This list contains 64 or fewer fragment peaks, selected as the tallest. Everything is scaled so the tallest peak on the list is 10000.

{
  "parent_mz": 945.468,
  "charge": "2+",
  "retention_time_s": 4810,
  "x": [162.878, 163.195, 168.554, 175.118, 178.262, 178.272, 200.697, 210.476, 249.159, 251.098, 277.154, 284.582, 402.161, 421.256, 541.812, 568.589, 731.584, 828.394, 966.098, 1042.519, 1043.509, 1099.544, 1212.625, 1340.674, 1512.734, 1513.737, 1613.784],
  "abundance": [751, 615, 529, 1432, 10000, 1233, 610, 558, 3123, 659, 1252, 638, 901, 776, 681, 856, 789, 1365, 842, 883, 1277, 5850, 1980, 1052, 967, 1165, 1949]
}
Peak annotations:
- y1, 175.118
- y3, 421.256
- y6, 828.394
- y8, 1042.519
- y9, 1099.544
- y10, 1212.625
- y11, 1340.674
- y13, 1512.734
- y14, 1613.784
- b2, 277.154
- a2, 249.159
- int(TGDQ), 402.161
- y13 13C, 1513.737
Call: YITGDQLGTLYQ(deam)DFVR
Estimated confidence: high, 95%
Modified residues: deamidation on Q12 | Matched intensity: 53% | Bond coverage: 9 of 15 | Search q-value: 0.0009 | From protein: phosphopyruvate hydratase (ENO2, A0A096MTX5)

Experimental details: Sample details: organism: Papio (baboon). The protein sample was treated with trypsin for digestion. Instrument: Orbitrap Fusion Lumos (fragmentation by HCD).